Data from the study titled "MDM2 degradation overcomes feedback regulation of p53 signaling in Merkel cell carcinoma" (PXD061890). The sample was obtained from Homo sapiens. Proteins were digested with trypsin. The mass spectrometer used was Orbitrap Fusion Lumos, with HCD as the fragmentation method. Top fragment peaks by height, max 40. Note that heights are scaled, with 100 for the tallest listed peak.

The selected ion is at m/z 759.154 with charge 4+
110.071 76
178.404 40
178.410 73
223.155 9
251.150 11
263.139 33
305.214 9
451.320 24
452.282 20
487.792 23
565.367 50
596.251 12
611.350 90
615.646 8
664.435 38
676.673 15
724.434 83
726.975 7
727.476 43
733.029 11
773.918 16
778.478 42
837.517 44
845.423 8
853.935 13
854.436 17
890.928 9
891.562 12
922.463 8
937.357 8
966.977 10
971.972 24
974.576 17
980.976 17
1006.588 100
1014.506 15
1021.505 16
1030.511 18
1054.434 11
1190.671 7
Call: (+304.21)-FLVNLDPSHC(+57.02)SNNGTVHLIC(+57.02)K(+304.21) (99%)
Modifications: a TMTpro tag on the N-terminus, carbamidomethylation on C10, carbamidomethylation on C20 and a TMTpro tag on K21
Formula: C120[13C]14H215N33[15N]4O38S2
Calculated monoisotopic mass: 3032.5821 Da
Share of listed intensity explained: 77%
Backbone bonds with an ion: 15 of 20
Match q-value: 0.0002
Stretches of unproven order: P7-S8, S11-T15
Ion assignments:
m/z 110.07: imm(H)
m/z 223.16: int(HL-CO)
m/z 251.15: int(HL)
m/z 305.21: intact tag
m/z 451.32: y_1+
m/z 452.28: b_1+
m/z 487.79: y_5++
m/z 565.37: b_2+
m/z 611.35: y_2+
m/z 664.44: b_3+
m/z 676.67: y_15+++
m/z 724.43: y_3+
m/z 733.03: b_17+++
m/z 773.92: y_11++
m/z 778.48: b_4+
m/z 837.52: y_4+
m/z 845.42: y_12-NH3++
m/z 853.94: y_12++
m/z 854.44: y_12++ isotope
m/z 891.56: b_5+
m/z 922.46: y_13++
m/z 971.97: b_15-H2O++
m/z 974.58: y_5+
m/z 980.98: b_15++
m/z 1006.59: b_6+
m/z 1014.51: y_15++
m/z 1021.51: b_16-H2O++
m/z 1030.51: b_16++
m/z 1190.67: b_8+